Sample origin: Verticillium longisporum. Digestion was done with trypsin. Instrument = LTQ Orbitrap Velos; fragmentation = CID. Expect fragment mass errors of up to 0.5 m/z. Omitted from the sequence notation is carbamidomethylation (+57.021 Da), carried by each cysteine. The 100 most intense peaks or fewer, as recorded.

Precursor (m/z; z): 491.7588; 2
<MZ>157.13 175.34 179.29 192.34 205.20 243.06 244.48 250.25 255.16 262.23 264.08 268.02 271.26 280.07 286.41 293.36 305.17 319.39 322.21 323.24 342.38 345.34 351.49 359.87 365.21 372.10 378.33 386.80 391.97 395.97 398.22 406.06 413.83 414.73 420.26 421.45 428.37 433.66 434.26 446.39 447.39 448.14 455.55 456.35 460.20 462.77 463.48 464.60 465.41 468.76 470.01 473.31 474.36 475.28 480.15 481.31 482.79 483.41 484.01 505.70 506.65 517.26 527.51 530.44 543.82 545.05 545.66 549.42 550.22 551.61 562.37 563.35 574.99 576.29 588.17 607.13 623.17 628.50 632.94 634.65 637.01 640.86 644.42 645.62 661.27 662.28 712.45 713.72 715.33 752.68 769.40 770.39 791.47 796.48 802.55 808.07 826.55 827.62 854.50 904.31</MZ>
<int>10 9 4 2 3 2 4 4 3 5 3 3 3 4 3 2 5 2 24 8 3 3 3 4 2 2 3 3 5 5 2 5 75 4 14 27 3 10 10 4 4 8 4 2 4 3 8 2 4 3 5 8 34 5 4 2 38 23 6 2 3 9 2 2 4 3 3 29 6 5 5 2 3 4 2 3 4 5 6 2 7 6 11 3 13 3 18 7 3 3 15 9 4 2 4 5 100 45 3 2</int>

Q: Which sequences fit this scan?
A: GVGGYQVFR
Certainty: 99%

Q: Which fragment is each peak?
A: 157.13 -> b2, 175.34 -> y1, 271.26 -> b4, 322.21 -> y2, 413.83 -> y7 2+, 421.45 -> y3, 434.26 -> b5, 463.48 -> y8 2+, 482.79 -> p-H2O 2+, 549.42 -> y4, 550.22 -> y4 isotope, 562.37 -> b6, 563.35 -> b6 isotope, 644.42 -> b7-NH3, 645.62 -> b7-NH3 isotope, 661.27 -> b7, 662.28 -> b7 isotope, 712.45 -> y5, 769.40 -> y6, 770.39 -> y6 isotope, 791.47 -> b8-NH3, 826.55 -> y7, 827.62 -> y7 isotope

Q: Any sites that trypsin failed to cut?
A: Zero missed sites.

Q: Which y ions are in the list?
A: y1, y2, y3, y4, y5, y6, y7 and y8.

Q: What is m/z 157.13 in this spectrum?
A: At m/z 157.13: b2, corresponding to the first 2 residues (GV), charge 1+.